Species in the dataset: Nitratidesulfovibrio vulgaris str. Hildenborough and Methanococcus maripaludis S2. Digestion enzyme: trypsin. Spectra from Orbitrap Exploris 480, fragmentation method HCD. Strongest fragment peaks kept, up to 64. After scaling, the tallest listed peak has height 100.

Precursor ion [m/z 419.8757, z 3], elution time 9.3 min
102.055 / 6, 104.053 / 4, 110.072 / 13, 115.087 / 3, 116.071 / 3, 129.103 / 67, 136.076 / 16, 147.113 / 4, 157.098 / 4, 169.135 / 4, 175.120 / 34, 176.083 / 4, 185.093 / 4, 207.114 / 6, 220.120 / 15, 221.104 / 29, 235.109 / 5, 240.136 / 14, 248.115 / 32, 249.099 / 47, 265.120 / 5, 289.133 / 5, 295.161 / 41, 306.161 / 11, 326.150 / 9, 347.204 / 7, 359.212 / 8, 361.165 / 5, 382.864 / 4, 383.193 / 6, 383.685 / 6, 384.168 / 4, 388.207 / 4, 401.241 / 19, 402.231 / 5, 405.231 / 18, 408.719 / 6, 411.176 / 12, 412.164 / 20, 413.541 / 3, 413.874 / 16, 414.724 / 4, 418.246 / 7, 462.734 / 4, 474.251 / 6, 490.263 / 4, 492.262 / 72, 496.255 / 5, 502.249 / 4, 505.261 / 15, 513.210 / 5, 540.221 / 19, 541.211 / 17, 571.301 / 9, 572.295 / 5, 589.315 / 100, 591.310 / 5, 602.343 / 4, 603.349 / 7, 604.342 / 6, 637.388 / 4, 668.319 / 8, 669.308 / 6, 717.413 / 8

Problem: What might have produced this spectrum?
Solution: [-17.0265]-QHYEKPSVMR
Est. probability: 99%
Lower-ranked matches: n/a

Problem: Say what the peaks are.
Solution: 589.32 (y5) | 492.26 (y4) | 249.10 (b2) | 295.16 (y5++) | 175.12 (y1) | 221.10 (a2) | 412.16 (b3) | 405.23 (y3) | 541.21 (b4) | 413.87 (parent-H2O+++) | 136.08 (immonium Y) | 505.26 (y8++) | 110.07 (immonium H) | 306.16 (y2) | 571.30 (y5-H2O) | 326.15 (b5-H2O++) | 359.21 (y6++) | 717.41 (y6) | 474.25 (y4-H2O) | 102.06 (immonium E) | 383.69 (b6++) | 669.31 (b5) | 572.30 (y5-NH3) | 289.13 (y2-NH3) | 496.26 (y8-H2O++) | 513.21 (a4) | 104.05 (immonium M) | 185.09 (PS internal) | 388.21 (y3-NH3) | 384.17 (a3) | 157.10 (PS-CO internal) | 382.86 (y9+++) | 414.72 (y7-H2O++)